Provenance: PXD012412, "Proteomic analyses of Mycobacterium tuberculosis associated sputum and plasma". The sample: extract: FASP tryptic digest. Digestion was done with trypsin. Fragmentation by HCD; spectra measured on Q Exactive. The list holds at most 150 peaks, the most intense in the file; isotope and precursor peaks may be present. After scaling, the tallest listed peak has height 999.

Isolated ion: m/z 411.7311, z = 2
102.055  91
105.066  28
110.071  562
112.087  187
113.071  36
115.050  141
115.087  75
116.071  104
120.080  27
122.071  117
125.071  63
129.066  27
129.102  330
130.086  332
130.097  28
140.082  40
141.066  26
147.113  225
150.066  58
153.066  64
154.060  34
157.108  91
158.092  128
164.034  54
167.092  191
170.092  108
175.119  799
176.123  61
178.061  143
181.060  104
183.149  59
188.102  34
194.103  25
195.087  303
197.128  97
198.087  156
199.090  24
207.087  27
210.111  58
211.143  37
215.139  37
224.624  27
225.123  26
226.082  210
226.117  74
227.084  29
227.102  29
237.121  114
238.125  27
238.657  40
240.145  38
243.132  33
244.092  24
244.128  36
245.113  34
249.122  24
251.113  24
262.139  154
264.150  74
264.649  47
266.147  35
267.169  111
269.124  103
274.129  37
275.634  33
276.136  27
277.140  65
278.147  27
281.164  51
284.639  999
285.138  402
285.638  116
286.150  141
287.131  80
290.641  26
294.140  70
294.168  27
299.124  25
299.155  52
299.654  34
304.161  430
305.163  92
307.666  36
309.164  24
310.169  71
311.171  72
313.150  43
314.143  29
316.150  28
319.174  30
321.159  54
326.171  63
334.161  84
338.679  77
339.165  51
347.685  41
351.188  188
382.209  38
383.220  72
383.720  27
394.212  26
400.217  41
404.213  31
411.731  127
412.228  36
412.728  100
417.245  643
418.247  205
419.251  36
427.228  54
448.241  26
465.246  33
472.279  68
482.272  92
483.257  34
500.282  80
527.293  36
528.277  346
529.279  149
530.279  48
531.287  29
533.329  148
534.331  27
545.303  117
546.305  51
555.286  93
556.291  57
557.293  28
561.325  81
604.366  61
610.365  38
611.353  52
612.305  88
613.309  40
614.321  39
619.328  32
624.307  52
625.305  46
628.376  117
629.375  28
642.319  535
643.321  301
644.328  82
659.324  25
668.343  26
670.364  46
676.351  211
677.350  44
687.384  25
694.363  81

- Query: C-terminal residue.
  That is lysine (K).

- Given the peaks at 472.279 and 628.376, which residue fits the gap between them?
  The spacing comes out at 156.097. That corresponds to arginine (R), residue mass 156.101.

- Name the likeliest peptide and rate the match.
  GHRPLDK
Estimated confidence: confident, 99%

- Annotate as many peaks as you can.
  * 147.11 = y1 +K
* 262.14 = y2 +D
* 472.28 = y4 +PL
* 628.38 = y5 +R
* 383.22 = y6 2+ +H
* 195.09 = b2 +GH
* 351.19 = b3 +R
* 448.24 = b4 +P
* 224.62 = b4 2+
* 561.33 = b5 +L
* 281.16 = b5 2+
* 676.35 = b6 +D
* 338.68 = b6 2+
* 129.10 = y1-H2O
* 130.09 = y1-NH3
* 244.13 = y2-H2O
* 245.11 = y2-NH3
* 610.37 = y5-H2O
* 611.35 = y5-NH3
* 334.16 = b3-NH3
* 659.32 = b6-NH3
* 167.09 = a2
* 533.33 = a5
* 411.73 = parent 2+
* 326.17 = int(PLD)
* 482.27 = int(RPLD)
* 110.07 = immonium H
* 112.09 = immonium R-NH3
* 383.72 = y6 2+ isotope
* 534.33 = a5 isotope
* 629.38 = y5 isotope
* 677.35 = b6 isotope